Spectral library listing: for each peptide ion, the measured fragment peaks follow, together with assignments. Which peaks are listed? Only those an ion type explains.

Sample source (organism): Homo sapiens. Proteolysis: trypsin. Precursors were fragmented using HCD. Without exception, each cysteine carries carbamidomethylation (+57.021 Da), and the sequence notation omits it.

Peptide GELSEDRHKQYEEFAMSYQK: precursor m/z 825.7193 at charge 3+
picco 101.072: 29 (Imm-Q), picco 129.103: 90 (y1-18),
picco 130.087: 32 (y1-17), picco 136.077: 95 (Imm-Y),
picco 147.114: 64 (y1), picco 159.078: 37 (a2),
picco 187.073: 68 (b2), picco 257.163: 29 (y2-18),
picco 258.146: 41 (y2-17), picco 526.763: 100 (b9(2+)),
picco 590.793: 62 (b10(2+)), picco 672.329: 32 (b11(2+)),
picco 727.347: 39 (y6), picco 736.849: 31 (b12(2+)),
picco 737.345: 41 (b12(2+) M+1), picco 801.366: 35 (b13(2+)),
picco 819.715: 35 (p-18(3+)), picco 820.041: 73 (p-17(3+)),
picco 874.406: 39 (y7), picco 910.424: 41 (b15(2+)),
picco 910.930: 55 (b15(2+) M+1), picco 924.422: 44 (b8),
picco 975.946: 32 (b16(2+)), picco 976.443: 45 (b16(2+) M+1),
picco 1003.456: 32 (y8), picco 1010.954: 30 (b17-17(2+)),
picco 1019.463: 31 (b17(2+)), picco 1088.504: 47 (y17(2+)),
picco 1132.507: 32 (y9), picco 1145.033: 31 (y18(2+)),
picco 1165.017: 29 (b19(2+)), picco 1295.568: 35 (y10),
picco 1296.569: 35 (y10 M+1)
P(correct): 0.99

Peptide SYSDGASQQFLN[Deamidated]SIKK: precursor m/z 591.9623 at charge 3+
picco 120.082: 6 (Imm-F), picco 129.066: 2 (GA internal),
picco 129.103: 17 (y1-18), picco 130.087: 4 (y1-17),
picco 136.076: 24 (Imm-Y), picco 147.114: 6 (y1),
picco 198.089: 3 (SQ-18 internal), picco 203.067: 4 (SD internal),
picco 216.099: 5 (SQ internal), picco 223.109: 100 (a2),
picco 242.187: 3 (IK internal), picco 244.094: 2 (DGA internal),
picco 251.104: 10 (b2), picco 257.199: 3 (y2-18),
picco 260.089: 8 (SDG internal), picco 275.209: 6 (y2),
picco 331.126: 3 (SDGA internal), picco 388.293: 3 (y3),
picco 475.326: 20 (y4), picco 572.342: 3 (y5-18),
picco 590.354: 24 (y5), picco 661.363: 2 (y12(2+)),
picco 703.440: 10 (y6), picco 850.508: 7 (y7),
picco 961.537: 5 (y8-17), picco 978.571: 3 (y8),
picco 1089.601: 2 (y9-17), picco 1193.665: 3 (y10)
P(correct): 0.99

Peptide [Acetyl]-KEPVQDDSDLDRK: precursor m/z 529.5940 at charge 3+
picco 101.071: 12 (Imm-Q), picco 102.055: 25 (Imm-E),
picco 129.102: 100 (y1-18), picco 130.086: 9 (y1-17),
picco 147.113: 17 (y1), picco 171.113: 18 (b1),
picco 199.108: 8 (b3(2+)), picco 282.144: 14 (b2-18),
picco 300.155: 18 (b2), picco 303.214: 11 (y2),
picco 418.243: 8 (y3), picco 531.322: 9 (y4),
picco 537.740: 4 (y9-17(2+)), picco 644.314: 4 (y11(2+)),
picco 733.378: 10 (y6), picco 963.431: 4 (y8)
P(correct): 0.99

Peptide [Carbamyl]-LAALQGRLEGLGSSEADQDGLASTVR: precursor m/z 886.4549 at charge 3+
picco 129.102: 43 (a1), picco 157.097: 25 (b1),
picco 175.119: 48 (y1), picco 228.134: 100 (b2),
picco 299.171: 93 (b3), picco 357.224: 23 (y3-18),
picco 462.269: 26 (y4), picco 533.305: 51 (y5),
picco 703.410: 92 (y7), picco 818.435: 55 (y8),
picco 946.496: 46 (y9), picco 995.567: 43 (b9),
picco 1052.586: 62 (b10), picco 1059.530: 22 (y21(2+)),
picco 1061.524: 60 (y10), picco 1123.554: 28 (y22(2+)),
picco 1132.557: 49 (y11), picco 1165.673: 40 (b11),
picco 1171.592: 29 (y23-17(2+)), picco 1348.644: 23 (y13),
picco 1492.681: 20 (y15)
P(correct): 0.99